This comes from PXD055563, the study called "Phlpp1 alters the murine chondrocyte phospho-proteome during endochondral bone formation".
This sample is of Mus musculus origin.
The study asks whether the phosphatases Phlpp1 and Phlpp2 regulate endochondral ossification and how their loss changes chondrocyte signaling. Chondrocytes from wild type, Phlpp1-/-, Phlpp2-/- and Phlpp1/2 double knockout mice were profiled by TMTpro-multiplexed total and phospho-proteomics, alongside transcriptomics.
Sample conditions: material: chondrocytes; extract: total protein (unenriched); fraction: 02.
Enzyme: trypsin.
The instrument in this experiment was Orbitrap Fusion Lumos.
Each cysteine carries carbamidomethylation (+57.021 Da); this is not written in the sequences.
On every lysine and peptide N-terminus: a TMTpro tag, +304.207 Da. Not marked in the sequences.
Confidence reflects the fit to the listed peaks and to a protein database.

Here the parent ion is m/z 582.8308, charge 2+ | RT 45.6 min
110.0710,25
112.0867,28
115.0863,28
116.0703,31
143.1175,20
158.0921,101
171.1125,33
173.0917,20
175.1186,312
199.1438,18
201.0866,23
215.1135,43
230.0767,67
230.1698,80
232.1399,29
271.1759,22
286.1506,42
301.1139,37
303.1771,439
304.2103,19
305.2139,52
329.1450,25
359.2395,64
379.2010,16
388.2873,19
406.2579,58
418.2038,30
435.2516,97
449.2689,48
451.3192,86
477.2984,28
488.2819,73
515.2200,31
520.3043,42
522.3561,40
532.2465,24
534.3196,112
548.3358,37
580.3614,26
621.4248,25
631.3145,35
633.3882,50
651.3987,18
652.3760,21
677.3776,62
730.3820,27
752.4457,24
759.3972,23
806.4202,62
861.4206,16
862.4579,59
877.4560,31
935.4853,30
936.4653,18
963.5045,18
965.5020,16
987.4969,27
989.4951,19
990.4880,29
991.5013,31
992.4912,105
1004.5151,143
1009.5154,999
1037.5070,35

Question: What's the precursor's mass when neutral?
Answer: The m/z less the proton mass (1.00728), all multiplied by 2, is 1163.647 Da.

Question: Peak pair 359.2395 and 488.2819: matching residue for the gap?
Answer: The spacing comes out at 129.0424. That corresponds to glutamate (E), residue mass 129.0426.

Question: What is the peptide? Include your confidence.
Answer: TAAEEALR (confidence 0.99)

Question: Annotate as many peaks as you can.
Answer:
| m/z | ion |
|---|---|
| 112.0867 | immonium R-NH3 |
| 158.0921 | y1-NH3 |
| 175.1186 | y1 |
| 271.1759 | y2-NH3 |
| 305.2139 | tag ion |
| 359.2395 | y3 |
| 406.2579 | b1 |
| 477.2984 | b2 |
| 488.2819 | y4 |
| 548.3358 | b3 |
| 677.3776 | b4 |
| 759.3972 | y7 |
| 806.4202 | b5 |
| 877.4560 | b6 |

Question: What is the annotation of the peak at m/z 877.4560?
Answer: m/z 877.4560 is labelled b6, which refers to the first 6 residues (TAAEEA), charge 1+.